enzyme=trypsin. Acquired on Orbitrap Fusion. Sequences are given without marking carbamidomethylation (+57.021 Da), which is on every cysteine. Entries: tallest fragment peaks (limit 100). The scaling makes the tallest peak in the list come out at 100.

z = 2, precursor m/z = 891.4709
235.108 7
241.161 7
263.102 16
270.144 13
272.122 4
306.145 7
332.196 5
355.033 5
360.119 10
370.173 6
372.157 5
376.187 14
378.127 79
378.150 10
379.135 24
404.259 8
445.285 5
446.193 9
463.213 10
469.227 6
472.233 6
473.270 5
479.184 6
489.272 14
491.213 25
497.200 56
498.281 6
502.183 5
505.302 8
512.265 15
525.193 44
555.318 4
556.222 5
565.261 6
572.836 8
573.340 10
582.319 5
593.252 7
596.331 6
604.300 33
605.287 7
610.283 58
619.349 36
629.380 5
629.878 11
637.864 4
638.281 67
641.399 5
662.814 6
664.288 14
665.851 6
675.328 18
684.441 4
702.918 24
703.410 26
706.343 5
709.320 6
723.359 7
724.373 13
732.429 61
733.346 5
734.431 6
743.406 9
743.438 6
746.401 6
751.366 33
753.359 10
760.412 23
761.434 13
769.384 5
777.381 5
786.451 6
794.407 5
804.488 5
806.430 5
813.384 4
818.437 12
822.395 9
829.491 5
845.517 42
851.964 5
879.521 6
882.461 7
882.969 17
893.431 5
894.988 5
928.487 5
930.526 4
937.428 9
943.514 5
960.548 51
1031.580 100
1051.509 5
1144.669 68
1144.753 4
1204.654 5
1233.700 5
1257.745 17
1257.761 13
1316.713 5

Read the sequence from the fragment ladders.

For precursor m/z 891.4709 and charge 2+: neutral mass 1780.927 Da.

We read the y series from the C-terminus, starting from water plus a proton (19.018):
y(n) 404.259: +385.241 = an unassigned stretch
y(n) 505.302: +101.043 = T
y(n) 619.349: +114.047 = N
y(n) 732.429: +113.080 = L/I
y(n) 845.517: +113.088 = L/I
y(n) 960.548: +115.031 = D
y(n) 1031.580: +71.032 = A
y(n) 1144.669: +113.089 = L/I
y(n) 1257.745: +113.076 = L/I
MH+ minus the last y ion: 524.19 = an unassigned stretch

b series, N-terminal residue first, counted from a proton (1.007):
b2 263.102: +262.095 = possibly D + F, or M + M
b3 378.127: +115.025 = D
b4 525.193: +147.066 = F
b5 638.281: +113.088 = L/I
b6 751.366: +113.085 = L/I
b7 822.395: +71.029 = A
b8 937.428: +115.033 = D

What the steps support is <262.095>DFLLADLLNT<385.241>; they leave the rest open. Any L could be I.

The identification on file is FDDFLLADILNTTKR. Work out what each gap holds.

Gap 262.095 -> FD (262.095)
Gap 385.241 -> TKR (385.244)
The whole peptide comes to 1780.936 Da, against 1780.927 measured.

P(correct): 99%
Ions assigned: [(235.11, "a2"), (263.10, "b2"), (360.12, "b3-H2O"), (376.19, "internal-DFL"), (378.13, "b3"), (404.26, "y3"), (489.27, "internal-DFLL"), (491.21, "internal-DDFL"), (497.20, "a4"), (505.30, "y4"), (525.19, "b4"), (572.84, "y10²⁺"), (573.34, "y10²⁺ 13C"), (610.28, "a5"), (619.35, "y5"), (629.38, "y11²⁺"), (638.28, "b5"), (702.92, "y12²⁺"), (732.43, "y6"), (733.35, "b6-H2O"), (751.37, "b6"), (794.41, "a7"), (822.40, "b7"), (845.52, "y7"), (882.46, "prec-H2O²⁺"), (882.97, "prec-NH3²⁺"), (937.43, "b8"), (943.51, "y8-NH3"), (960.55, "y8"), (1031.58, "y9"), (1144.67, "y10"), (1257.75, "y11")]